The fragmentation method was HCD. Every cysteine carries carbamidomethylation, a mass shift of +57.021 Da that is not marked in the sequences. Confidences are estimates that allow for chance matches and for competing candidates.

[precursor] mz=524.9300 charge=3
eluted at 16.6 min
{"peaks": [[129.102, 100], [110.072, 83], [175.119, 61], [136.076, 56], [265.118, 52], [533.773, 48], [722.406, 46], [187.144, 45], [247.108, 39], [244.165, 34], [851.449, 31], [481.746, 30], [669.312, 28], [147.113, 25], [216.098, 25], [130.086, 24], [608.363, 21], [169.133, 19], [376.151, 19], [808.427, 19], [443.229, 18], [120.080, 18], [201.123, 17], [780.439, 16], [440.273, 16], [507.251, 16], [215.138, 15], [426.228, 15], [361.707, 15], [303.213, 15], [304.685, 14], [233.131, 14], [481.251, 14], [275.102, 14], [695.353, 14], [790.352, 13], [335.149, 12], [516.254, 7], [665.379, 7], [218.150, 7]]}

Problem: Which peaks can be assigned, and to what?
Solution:
* 175.119 = y1
* 303.213 = y2
* 440.273 = y3
* 608.363 = y5
* 304.685 = y5++
* 665.379 = y6
* 722.406 = y7
* 361.707 = y7++
* 851.449 = y8
* 426.228 = y8++
* 533.773 = y10++
* 481.251 = y9-H2O++
* 481.746 = y9-NH3++
* 275.102 = b2-H2O
* 376.151 = b3-H2O
* 265.118 = a2
* 187.144 = TL-CO internal
* 201.123 = LS internal
* 215.138 = TL internal
* 216.098 = SQ internal
* 110.072 = immonium H
* 136.076 = immonium Y

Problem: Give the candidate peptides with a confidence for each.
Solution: EYTLSQEGGPAHKR, almost certain

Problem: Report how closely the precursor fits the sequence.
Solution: Against the calculated m/z of 524.9303, the error is -0.7 ppm.